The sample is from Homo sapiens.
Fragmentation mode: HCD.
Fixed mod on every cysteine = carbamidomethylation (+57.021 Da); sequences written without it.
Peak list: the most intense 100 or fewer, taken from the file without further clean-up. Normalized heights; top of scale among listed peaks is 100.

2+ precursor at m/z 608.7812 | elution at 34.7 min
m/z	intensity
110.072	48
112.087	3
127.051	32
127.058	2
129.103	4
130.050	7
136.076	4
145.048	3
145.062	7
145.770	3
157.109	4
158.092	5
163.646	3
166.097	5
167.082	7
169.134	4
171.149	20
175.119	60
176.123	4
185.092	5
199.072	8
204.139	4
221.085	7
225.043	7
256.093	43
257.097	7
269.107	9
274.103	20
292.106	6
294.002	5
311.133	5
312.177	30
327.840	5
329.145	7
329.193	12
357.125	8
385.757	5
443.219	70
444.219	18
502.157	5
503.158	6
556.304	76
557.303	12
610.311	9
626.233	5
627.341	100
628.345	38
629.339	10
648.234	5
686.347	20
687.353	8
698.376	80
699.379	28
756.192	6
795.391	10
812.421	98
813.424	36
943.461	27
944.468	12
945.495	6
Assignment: GSEMNAALMHR
Est. probability: 0.99
Modified residues: none; Theoretical neutral mass: 1215.5489 Da; Error: -0.8 ppm
Explained peaks: 110.072 imm(H) | 112.087 imm(R-NH3) | 127.051 b2-H2O | 145.062 b2 | 157.109 y1-H2O | 158.092 y1-NH3 | 175.119 y1 | 176.123 y1 isotope | 256.093 b3-H2O | 257.097 b3-H2O isotope | 269.107 internal MH | 274.103 b3 | 312.177 y2 | 443.219 y3 | 444.219 y3 isotope | 502.157 b5-NH3 | 556.304 y4 | 557.303 y4 isotope | 627.341 y5 | 628.345 y5 isotope | 698.376 y6 | 699.379 y6 isotope | 795.391 y7-NH3 | 812.421 y7 | 813.424 y7 isotope | 943.461 y8 | 944.468 y8 isotope